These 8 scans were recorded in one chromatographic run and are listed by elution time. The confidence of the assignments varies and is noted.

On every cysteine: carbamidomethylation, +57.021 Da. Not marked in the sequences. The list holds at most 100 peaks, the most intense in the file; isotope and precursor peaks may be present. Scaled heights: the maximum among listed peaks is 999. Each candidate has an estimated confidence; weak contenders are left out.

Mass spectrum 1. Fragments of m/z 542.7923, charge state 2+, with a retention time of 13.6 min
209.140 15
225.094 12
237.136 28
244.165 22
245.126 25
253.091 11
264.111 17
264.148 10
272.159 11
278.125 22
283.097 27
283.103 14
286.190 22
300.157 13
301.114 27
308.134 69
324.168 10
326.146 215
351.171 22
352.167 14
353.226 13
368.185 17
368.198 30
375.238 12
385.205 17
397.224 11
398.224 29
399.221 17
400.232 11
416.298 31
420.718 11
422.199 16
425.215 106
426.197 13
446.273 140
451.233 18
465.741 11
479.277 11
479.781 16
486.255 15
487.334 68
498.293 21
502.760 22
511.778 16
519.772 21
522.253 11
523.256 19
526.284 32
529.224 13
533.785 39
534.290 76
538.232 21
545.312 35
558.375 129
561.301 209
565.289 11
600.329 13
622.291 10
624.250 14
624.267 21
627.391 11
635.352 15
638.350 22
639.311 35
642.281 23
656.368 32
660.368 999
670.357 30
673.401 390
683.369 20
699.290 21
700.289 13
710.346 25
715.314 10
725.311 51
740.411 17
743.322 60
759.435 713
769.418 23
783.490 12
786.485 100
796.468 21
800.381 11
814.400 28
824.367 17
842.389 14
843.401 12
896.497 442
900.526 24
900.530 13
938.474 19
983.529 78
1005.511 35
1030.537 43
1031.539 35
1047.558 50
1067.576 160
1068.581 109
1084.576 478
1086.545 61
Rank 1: TSHVVDAISR
Confidence: 99%
Calculated mass: 1083.5673 Da | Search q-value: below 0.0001
Assignments:
  375.238 y3
  446.273 y4
  561.301 y5
  660.368 y6
  759.435 y7
  896.497 y8
  983.529 y9
  326.146 b3
  425.215 b4
  639.311 b6
  710.346 b7
  245.126 y2-NH3
  308.134 b3-H2O
  533.785 precursor-H2O 2+
  1084.576 precursor
  209.140 int HV-CO
  237.136 int HV
  272.159 int AIS
  300.157 int DAI
  324.168 int SHV
  399.221 int VDAI
  451.233 int HVVD

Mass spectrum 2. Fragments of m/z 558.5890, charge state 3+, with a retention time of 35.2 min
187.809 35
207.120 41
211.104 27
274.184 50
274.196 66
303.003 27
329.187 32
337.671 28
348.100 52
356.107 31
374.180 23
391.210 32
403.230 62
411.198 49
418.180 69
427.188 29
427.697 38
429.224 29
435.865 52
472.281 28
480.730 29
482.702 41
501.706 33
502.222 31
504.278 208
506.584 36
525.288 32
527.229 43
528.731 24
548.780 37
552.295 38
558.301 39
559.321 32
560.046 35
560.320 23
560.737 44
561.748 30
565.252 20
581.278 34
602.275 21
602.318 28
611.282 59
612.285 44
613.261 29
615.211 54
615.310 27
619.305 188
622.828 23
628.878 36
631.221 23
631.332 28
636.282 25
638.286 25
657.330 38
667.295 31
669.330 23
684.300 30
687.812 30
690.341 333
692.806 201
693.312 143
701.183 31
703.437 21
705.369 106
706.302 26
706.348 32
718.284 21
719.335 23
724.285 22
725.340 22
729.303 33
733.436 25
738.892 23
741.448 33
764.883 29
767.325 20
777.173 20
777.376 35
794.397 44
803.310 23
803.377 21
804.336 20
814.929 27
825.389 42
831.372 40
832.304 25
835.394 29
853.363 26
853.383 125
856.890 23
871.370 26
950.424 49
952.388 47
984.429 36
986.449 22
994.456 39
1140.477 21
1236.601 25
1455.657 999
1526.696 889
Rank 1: FAAYRDEMADTEVR
Confidence: 99%
Calculated mass: 1672.7515 Da | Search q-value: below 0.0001
Assignments:
  274.184 y2
  403.230 y3
  504.278 y4
  619.305 y5
  690.341 y6
  411.198 y7 2+
  950.424 y8
  611.282 y10 2+
  692.806 y11 2+
  1455.657 y12
  1526.696 y13
  853.383 b7
  427.188 b7 2+
  984.429 b8
  636.282 b11 2+
  602.275 y5-NH3
  803.377 y7-H2O
  684.300 y11-NH3 2+
  719.335 y12-H2O 2+
  825.389 a7
  391.210 int AYR
  693.312 y11 2+ 13C

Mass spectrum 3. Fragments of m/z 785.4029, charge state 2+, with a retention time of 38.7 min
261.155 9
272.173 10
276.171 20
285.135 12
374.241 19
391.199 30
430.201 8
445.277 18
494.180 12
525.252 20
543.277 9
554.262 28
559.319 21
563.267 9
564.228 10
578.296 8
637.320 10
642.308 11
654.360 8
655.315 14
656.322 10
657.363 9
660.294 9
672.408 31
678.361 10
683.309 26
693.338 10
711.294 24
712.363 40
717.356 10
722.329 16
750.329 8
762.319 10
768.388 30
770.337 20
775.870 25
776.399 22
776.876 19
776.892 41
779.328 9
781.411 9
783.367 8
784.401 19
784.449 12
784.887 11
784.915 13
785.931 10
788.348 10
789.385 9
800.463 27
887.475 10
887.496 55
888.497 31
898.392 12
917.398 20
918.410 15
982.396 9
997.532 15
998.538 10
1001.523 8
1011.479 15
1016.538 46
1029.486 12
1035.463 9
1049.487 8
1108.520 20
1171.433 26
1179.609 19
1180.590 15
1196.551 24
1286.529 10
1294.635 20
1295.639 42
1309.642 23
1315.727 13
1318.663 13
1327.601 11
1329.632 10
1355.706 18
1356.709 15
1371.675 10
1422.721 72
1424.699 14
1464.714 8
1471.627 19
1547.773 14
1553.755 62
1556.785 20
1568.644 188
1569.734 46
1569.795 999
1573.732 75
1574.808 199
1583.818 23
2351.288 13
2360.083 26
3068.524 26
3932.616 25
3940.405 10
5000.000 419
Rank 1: FKDYESQLNALNK
Confidence: 99%
Calculated mass: 1568.7835 Da | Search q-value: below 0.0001
Assignments:
  261.155 y2
  374.241 y3
  445.277 y4
  559.319 y5
  672.408 y6
  800.463 y7
  887.496 y8
  1016.538 y9
  1179.609 y10
  1294.635 y11
  1422.721 y12
  276.171 b2
  391.199 b3
  554.262 b4
  683.309 b5
  770.337 b6
  898.392 b7
  1011.479 b8
  563.267 b9 2+
  1196.551 b10
  1309.642 b11
  776.399 precursor-H2O 2+
  776.892 precursor-NH3 2+
  1569.795 precursor
  888.497 y8 13C

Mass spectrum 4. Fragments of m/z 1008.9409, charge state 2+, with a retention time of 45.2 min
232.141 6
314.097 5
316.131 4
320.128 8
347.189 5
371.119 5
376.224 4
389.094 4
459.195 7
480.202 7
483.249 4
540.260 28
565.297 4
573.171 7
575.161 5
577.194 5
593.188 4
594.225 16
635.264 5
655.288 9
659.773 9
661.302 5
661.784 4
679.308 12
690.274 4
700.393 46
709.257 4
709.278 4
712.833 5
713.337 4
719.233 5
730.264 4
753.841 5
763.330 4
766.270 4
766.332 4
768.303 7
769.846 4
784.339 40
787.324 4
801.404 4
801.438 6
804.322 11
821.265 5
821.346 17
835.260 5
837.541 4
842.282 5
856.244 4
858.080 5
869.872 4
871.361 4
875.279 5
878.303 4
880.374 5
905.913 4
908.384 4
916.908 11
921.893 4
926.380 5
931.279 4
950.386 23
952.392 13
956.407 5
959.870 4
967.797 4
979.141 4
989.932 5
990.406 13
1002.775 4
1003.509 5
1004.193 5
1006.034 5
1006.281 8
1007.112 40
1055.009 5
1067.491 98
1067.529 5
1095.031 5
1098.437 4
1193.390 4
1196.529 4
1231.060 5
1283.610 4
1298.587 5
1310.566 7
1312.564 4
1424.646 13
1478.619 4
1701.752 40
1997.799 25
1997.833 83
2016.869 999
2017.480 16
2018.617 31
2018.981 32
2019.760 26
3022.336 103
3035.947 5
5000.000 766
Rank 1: WEYDLNEPSIDDGHNGR
Confidence: 90%
Calculated mass: 2015.8609 Da | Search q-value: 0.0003 | Protein: 5'-AMP-activated protein kinase subunit beta-1 (EDS130_LOCUS17186, A0A815GT98)
Assignments:
  232.141 y2
  483.249 y4
  540.260 y5
  655.288 y6
  1067.491 y10
  1196.529 y11
  1310.566 y12
  769.846 y14 2+
  1701.752 y15
  316.131 b2
  594.225 b4
  821.346 b6
  950.386 b7
  921.893 b16 2+
  804.322 b6-NH3
  2016.869 precursor

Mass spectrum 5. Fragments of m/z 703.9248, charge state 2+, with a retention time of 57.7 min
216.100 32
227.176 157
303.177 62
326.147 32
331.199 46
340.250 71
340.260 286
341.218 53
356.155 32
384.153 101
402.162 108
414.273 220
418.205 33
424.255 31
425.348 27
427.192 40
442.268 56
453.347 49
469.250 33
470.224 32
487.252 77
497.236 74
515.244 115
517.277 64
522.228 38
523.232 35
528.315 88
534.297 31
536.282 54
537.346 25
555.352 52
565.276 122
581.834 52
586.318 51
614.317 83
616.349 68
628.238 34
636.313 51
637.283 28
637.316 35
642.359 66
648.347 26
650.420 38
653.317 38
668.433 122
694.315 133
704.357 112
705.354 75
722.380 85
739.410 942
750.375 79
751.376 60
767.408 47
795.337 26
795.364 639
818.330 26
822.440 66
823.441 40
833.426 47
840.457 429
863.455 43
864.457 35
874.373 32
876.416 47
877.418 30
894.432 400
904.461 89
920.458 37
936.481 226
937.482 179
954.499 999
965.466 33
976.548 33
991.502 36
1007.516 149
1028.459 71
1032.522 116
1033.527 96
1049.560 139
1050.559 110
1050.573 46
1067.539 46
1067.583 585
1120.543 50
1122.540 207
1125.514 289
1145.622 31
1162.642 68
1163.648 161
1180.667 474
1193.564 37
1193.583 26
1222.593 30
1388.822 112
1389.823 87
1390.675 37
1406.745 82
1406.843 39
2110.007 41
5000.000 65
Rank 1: LIIINTPNNPIGK
Confidence: 99%
Calculated mass: 1405.8293 Da | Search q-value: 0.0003 | Protein: Aminotransferase class I/classII large domain-containing protein (EDS130_LOCUS25965, A0A814XB17)
Assignments:
  414.273 y4
  528.315 y5
  642.359 y6
  739.410 y7
  840.457 y8
  954.499 y9
  1067.583 y10
  534.297 y10 2+
  1180.667 y11
  227.176 b2
  340.260 b3
  453.347 b4
  668.433 b6
  722.380 y7-NH3
  822.440 y8-H2O
  936.481 y9-H2O
  1163.648 y11-NH3
  581.834 y11-H2O 2+
  650.420 b6-H2O
  976.548 b9-NH3
  425.348 a4
  1406.843 precursor
  326.147 int PNN
  341.218 int IIN
  427.192 int NTPN
  442.268 int IINT
  536.282 int PNNPI
  823.441 y8-H2O 13C
  937.482 y9-H2O 13C
Likely co-fragmented peptide: SGAADLVTEFDQR (2+, m/z 704.84): b3 216.100, y2 303.177, b5 402.162, y3 418.205, b6 515.244, y4 565.276, b7 614.317, y5 694.315, y6 795.364, y7 894.432, y8 1007.516, y9 1122.540, y10 1193.583

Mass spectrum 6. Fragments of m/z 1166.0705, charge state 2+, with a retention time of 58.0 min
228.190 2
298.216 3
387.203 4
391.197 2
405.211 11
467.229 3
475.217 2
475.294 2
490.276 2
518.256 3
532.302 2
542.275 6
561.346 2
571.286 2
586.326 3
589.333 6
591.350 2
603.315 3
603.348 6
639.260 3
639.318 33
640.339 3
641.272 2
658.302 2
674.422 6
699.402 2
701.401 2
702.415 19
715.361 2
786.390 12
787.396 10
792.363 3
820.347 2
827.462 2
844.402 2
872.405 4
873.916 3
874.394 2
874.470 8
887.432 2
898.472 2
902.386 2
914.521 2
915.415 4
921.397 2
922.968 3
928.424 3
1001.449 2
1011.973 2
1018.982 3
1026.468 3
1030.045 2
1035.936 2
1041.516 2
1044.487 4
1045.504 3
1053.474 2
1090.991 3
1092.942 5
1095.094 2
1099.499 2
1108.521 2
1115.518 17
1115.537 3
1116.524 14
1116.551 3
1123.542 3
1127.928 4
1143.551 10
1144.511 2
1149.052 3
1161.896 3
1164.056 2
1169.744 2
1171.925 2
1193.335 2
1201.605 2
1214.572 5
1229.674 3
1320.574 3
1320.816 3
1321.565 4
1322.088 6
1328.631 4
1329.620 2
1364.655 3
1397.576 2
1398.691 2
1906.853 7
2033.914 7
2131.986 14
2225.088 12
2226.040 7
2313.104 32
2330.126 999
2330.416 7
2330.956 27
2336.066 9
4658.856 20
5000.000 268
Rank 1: VVVQYLGDENVAEEFPHGNSK
Confidence: 90%
Calculated mass: 2330.1179 Da | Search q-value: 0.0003
Assignments:
  405.211 y4
  542.275 y5
  639.318 y6
  786.390 y7
  915.415 y8
  1044.487 y9
  1115.518 y10
  1214.572 y11
  1328.631 y12
  2033.914 y18
  1116.551 y20 2+
  298.216 b3
  589.333 b5
  702.415 b6
  874.470 b8
  387.203 y4-H2O
  1026.468 y9-H2O
  1398.691 b13-H2O
  674.422 a6
  787.396 y7 13C
  1116.524 y10 13C

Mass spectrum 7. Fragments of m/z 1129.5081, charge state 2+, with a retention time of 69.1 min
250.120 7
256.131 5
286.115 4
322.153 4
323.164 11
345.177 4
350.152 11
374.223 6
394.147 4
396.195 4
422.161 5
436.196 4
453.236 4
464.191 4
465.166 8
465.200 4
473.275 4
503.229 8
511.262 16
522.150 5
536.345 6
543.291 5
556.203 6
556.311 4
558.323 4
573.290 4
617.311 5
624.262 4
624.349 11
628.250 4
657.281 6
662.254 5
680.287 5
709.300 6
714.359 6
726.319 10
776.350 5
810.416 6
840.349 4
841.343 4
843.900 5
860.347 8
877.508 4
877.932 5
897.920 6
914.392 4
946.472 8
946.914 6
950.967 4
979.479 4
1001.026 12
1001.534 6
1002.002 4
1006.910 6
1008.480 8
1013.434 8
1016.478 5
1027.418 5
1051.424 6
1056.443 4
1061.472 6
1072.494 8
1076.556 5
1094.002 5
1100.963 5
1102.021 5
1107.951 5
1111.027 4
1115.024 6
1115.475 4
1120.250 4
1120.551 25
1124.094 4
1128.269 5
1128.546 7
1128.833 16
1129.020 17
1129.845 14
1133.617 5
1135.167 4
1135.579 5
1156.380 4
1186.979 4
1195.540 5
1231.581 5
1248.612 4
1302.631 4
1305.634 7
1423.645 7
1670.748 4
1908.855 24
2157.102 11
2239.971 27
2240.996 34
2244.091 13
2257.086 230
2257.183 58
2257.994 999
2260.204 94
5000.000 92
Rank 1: YWNYVDDAGNNHWIFESK
Confidence: 60%
Assignments:
  946.472 y7
  1231.581 y10
  1302.631 y11
  897.920 y15 2+
  1908.855 y16
  350.152 b2
  464.191 b3
  726.319 b5
  841.343 b6
  1027.418 b8
  1056.443 b17 2+
  345.177 y3-H2O
  709.300 b5-NH3
  322.153 a2
  436.196 a3
  2257.994 precursor

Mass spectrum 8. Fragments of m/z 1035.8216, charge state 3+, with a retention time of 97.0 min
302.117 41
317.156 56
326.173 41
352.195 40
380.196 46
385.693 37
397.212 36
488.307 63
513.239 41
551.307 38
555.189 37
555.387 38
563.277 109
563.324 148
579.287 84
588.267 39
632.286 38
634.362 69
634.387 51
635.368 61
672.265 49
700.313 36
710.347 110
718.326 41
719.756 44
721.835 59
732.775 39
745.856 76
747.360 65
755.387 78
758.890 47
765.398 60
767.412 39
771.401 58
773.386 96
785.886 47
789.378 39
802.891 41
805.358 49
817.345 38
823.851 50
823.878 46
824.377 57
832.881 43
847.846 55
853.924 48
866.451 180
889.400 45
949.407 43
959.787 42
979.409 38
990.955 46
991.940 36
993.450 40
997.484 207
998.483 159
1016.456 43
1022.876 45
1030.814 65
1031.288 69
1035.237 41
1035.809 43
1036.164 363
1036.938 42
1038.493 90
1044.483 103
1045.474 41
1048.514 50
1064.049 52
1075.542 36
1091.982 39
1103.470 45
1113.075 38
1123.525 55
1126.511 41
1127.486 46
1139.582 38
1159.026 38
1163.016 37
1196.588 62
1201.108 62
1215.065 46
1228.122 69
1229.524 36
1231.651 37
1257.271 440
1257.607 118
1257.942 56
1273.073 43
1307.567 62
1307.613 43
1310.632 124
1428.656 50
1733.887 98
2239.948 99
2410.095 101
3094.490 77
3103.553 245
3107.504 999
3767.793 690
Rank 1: LGAMDATLSTLESEASSMNAQMTMASVMVK
Confidence: 90%
Calculated mass: 3104.4208 Da | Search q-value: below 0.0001
Assignments:
  563.324 y5
  634.362 y6
  765.398 y7
  866.451 y8
  997.484 y9
  563.277 y10 2+
  1196.588 y11
  1310.632 y12
  1016.456 y19 2+
  1123.525 y21 2+
  773.386 b8
  1215.065 y23-NH3 2+
  755.387 b8-H2O
  998.483 y9 13C

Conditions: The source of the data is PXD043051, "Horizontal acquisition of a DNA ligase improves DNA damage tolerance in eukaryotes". The origin of the sample is Adineta vaga. Experimental condition: material: whole animal soluble protein extract. Proteolysis: trypsin. Run on timsTOF Pro.